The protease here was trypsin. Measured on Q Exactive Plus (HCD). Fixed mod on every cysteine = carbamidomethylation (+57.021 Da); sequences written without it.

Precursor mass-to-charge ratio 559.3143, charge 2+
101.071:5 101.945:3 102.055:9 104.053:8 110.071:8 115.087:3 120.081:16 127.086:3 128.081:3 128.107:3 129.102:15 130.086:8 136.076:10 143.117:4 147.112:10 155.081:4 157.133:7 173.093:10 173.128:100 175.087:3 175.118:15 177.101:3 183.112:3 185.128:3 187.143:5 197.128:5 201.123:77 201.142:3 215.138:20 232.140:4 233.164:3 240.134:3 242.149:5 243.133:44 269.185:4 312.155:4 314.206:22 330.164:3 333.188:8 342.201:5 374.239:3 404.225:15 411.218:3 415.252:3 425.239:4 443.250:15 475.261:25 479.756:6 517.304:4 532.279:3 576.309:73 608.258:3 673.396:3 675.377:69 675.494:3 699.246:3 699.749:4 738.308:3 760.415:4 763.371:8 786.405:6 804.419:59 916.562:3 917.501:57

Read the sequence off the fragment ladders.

A neutral mass of 1116.614 Da follows from the precursor at m/z 559.3143 with charge 2+.

Start at 19.018 (water plus a proton) and follow the y series from the C-terminus:
y1 175.118: +156.100 = R
y2 232.140: +57.022 = G
y3 333.188: +101.048 = T
y4 404.225: +71.037 = A
y5 475.261: +71.036 = A
y6 576.309: +101.048 = T
y7 675.377: +99.068 = V
y8 804.419: +129.042 = E
y9 917.501: +113.082 = L/I
The gap from the last y ion to the whole peptide (MH+) is 200.12, which corresponds to a gap, perhaps L/I + S, or T + V

b ions read from the N-terminal end; the starting point is a proton (1.007):
b2 201.123: +200.116 = a gap, perhaps L/I + S, or T + V
b3 314.206: +113.083 = L/I
b4 443.250: +129.044 = E

What the steps support is [gap 200.116]LEVTAATGR; they leave the rest open. Read L as L or I.

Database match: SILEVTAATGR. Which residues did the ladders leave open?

SI weighs 200.116, for the gap of 200.116.
Total: 1116.614 Da calculated, 1116.614 Da from the precursor.

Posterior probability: 99%
Labelled peaks:
175.12: y1
232.14: y2
333.19: y3
404.23: y4
475.26: y5
576.31: y6
675.38: y7
804.42: y8
917.50: y9
201.12: b2
314.21: b3
443.25: b4
786.41: y8-H2O
183.11: b2-H2O
425.24: b4-H2O
173.13: a2
415.25: a4
155.08: TA-H2O internal
173.09: TA internal
215.14: LE-CO internal
243.13: LE internal
312.16: EVT-H2O internal
330.16: EVT internal
342.20: LEV internal
102.06: immonium E